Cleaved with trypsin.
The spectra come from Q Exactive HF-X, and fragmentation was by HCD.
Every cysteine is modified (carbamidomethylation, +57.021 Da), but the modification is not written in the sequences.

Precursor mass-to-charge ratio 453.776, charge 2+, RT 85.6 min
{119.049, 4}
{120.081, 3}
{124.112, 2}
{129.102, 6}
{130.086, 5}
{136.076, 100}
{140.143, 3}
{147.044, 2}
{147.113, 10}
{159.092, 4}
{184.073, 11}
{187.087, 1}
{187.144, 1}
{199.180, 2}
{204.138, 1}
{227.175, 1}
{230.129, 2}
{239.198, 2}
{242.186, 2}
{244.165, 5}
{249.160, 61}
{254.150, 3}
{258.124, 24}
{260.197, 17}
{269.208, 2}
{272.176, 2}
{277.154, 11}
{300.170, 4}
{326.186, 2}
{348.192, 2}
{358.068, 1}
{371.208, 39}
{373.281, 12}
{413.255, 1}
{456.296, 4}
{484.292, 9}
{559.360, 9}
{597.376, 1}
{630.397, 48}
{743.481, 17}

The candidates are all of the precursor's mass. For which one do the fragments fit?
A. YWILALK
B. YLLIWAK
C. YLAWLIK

C (YLAWLIK).

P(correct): 99%
Peak assignments: y1 at 147.11, y2 at 260.20, y3 at 373.28, y4 at 559.36, y5 at 630.40, y6 at 743.48, b2 at 277.15, b3 at 348.19, y1-H2O at 129.10, y1-NH3 at 130.09, y2-H2O at 242.19, a2 at 249.16, int(LI-CO) at 199.18, int(LI) at 227.18, int(AW-CO) at 230.13, int(AW) at 258.12, int(WL-CO) at 272.18, int(WL) at 300.17, int(LAW) at 371.21, int(WLI) at 413.26, int(LAWL) at 484.29, Y immonium at 136.08, W immonium at 159.09